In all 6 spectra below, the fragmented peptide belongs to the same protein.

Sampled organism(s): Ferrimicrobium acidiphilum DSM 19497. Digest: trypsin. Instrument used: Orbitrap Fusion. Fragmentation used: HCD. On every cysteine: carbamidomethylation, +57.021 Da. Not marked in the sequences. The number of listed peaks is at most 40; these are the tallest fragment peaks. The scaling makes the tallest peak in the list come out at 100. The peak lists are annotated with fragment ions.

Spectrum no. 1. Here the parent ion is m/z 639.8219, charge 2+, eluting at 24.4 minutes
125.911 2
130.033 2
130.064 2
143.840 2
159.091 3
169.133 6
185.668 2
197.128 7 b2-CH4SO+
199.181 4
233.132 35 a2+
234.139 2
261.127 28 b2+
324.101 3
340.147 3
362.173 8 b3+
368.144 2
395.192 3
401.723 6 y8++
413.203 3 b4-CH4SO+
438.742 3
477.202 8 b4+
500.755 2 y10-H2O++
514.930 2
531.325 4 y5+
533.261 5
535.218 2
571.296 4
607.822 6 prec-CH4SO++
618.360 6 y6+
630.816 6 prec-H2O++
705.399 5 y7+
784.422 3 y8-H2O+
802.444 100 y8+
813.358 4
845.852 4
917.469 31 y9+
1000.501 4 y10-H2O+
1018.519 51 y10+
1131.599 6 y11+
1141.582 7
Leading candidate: M[Oxidation]LTDPSSTVGVR (prob. 99%)

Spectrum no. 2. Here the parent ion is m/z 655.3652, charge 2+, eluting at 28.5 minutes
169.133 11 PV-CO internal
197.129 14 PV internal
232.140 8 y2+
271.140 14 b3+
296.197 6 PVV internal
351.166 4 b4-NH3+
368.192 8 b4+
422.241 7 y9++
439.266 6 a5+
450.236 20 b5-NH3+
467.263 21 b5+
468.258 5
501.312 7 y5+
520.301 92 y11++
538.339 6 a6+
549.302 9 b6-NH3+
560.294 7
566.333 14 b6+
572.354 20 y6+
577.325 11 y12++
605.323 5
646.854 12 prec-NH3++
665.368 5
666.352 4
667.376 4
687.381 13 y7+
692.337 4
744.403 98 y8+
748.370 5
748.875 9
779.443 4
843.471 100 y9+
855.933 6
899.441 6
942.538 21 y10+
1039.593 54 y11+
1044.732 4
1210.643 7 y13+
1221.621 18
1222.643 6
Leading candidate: VGNPVVGDAGLVGR (prob. 99%)

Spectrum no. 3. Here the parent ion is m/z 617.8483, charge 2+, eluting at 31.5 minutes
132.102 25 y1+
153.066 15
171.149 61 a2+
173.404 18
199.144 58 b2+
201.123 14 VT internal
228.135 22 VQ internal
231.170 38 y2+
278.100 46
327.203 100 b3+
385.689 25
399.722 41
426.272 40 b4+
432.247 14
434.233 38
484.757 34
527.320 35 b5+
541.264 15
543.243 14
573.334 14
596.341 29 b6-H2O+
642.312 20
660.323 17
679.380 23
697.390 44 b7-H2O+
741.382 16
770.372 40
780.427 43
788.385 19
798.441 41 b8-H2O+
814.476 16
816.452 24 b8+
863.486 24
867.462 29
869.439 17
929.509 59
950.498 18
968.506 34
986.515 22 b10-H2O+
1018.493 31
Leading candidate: VVQVTSTTSTVL (prob. 99%)

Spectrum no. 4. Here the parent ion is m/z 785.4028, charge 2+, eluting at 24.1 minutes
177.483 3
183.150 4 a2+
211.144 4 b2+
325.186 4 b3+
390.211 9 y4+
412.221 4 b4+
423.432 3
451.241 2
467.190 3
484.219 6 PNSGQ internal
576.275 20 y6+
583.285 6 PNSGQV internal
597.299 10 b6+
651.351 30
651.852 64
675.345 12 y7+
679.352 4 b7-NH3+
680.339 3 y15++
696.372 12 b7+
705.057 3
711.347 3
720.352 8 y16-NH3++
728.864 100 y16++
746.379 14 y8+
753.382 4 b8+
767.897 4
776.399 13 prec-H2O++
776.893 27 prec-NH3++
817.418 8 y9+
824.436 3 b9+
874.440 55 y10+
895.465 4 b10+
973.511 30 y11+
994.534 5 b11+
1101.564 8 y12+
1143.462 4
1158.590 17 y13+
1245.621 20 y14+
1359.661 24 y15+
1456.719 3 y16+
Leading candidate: IPNSGQVGAAVGQ[Deamidated]GTGR (prob. 95%)

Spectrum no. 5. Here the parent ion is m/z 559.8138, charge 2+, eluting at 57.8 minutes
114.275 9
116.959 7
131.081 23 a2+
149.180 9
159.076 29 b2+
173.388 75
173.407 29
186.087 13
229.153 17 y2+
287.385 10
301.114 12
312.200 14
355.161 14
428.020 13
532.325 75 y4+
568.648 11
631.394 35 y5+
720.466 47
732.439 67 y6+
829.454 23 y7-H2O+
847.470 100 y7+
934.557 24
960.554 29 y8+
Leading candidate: SALDTVFRPL (prob. 99%)

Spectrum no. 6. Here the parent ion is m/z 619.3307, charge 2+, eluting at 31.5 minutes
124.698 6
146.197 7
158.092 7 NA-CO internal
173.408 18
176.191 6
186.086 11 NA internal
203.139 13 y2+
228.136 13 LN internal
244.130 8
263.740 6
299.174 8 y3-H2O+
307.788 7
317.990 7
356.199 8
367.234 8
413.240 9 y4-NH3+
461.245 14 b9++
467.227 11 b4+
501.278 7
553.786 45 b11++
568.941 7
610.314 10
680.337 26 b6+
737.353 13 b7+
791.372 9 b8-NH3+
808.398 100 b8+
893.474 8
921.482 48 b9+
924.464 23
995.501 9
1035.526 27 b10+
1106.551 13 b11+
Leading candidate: SHLENVGALNAL (prob. 99%)

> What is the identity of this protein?
Cell shape-determining protein MreC (mreC, A0A0D8FXX3).

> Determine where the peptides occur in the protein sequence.
SALDTVFRPL (50-59), SHLENVGALNAL (89-100), VGNPVVGDAGLVGR (146-159), VVQVTSTTSTVL (160-171), MLTDPSSTVGVR (172-183), IPNSGQVGAAVGQGTGR (184-200).

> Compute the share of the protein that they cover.
77 out of 277 residues (28%).